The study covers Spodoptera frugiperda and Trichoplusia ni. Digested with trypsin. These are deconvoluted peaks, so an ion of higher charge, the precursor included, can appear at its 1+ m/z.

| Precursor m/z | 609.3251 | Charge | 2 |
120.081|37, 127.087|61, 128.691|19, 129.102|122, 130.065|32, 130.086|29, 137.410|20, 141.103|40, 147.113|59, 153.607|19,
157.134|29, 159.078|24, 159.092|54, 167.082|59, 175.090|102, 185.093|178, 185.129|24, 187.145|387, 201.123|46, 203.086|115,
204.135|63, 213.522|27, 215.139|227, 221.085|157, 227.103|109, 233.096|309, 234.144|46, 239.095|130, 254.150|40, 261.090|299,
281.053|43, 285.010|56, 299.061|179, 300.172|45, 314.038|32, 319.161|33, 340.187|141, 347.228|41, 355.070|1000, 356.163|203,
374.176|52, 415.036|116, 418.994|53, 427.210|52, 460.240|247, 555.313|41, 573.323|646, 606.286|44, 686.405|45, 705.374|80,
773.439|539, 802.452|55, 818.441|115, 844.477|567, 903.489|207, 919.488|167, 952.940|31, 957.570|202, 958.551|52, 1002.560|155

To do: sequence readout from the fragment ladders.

Precursor record: m/z 609.3251 | charge 2+ | neutral mass 1216.636 Da.

y series, reading in from the C-terminus, initial value water plus a proton (19.018):
y1 147.113: +128.095 = K
y2 234.144: +87.031 = S
y3 347.228: +113.084 = L/I
y5 573.323: +226.095 = perhaps E + P (order unknown)
y6 686.405: +113.082 = L/I
y7 773.439: +87.034 = S
y8 844.477: +71.038 = A
y9 957.570: +113.093 = L/I
Interval from the last y ion to the full peptide (MH+): 260.07 = perhaps E + M (order unknown)

b series (read from the N-terminus; start 1.007, a proton):
b2 261.090: +260.083 = perhaps E + M (order unknown)
b3 374.176: +113.086 = L/I

These steps get as far as [260.083 Da]LASL[226.095 Da]LSK, leaving the gaps open. Mass does not tell L from I, so L stands for either.

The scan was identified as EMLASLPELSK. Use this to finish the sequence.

The gap of 260.083 is EM, calculated 260.083.
The gap of 226.095 is PE, calculated 226.095.
Whole peptide: calculated 1216.637 Da, measured 1216.636.

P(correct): 99%
Interpreted peaks: y1-H2O (129.102); y1-NH3 (130.086); y1 (147.113); a2 (233.096); y2 (234.144); b2 (261.090); internal LPE (340.187); y3 (347.228); b3-H2O (356.163); b3 (374.176); y5-H2O (555.313); y5 (573.323); y6 (686.405); y7 (773.439); y8 (844.477); y9 (957.570)